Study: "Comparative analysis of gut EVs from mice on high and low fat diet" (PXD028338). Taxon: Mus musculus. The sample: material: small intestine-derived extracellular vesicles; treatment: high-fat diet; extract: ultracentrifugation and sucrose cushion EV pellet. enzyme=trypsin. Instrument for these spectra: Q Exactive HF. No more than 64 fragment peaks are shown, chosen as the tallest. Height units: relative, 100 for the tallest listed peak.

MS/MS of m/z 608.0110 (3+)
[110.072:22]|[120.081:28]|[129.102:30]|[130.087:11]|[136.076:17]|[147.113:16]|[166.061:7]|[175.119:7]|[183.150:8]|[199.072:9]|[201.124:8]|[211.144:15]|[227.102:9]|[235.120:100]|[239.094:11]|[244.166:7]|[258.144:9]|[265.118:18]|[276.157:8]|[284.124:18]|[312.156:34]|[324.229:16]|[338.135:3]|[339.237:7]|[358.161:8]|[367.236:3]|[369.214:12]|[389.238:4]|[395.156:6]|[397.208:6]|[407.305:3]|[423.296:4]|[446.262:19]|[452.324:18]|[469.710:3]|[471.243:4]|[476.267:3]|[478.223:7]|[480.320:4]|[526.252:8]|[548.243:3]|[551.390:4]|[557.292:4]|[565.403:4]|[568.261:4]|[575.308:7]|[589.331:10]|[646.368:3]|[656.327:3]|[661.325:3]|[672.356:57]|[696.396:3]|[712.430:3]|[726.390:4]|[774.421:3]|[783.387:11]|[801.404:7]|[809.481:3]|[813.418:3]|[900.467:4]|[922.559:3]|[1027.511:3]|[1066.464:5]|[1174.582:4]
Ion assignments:
147.113,y1 +K
276.157,y2 +E
389.238,y3 +L
446.262,y4 +G
575.308,y5 +E
672.356,y6 +P
801.404,y7 +E
900.467,y8 +V
358.161,b3 +[Formyl]-DTI
471.243,b4 +I
696.396,b6 +KP
809.481,b7 +L
922.559,b8 +L
129.102,y1-H2O
130.087,y1-NH3
258.144,y2-H2O
557.292,y5-H2O
783.387,y7-H2O
284.124,int. PEG
324.229,int. PLL
339.237,int. IKP
397.208,int. PEGL
423.296,int. PLLV
452.324,int. IIKP
526.252,int. PEGLE
Plausible peptides: {"[Formyl]-DTIIKPLLVEPEGLEK": "leaning"}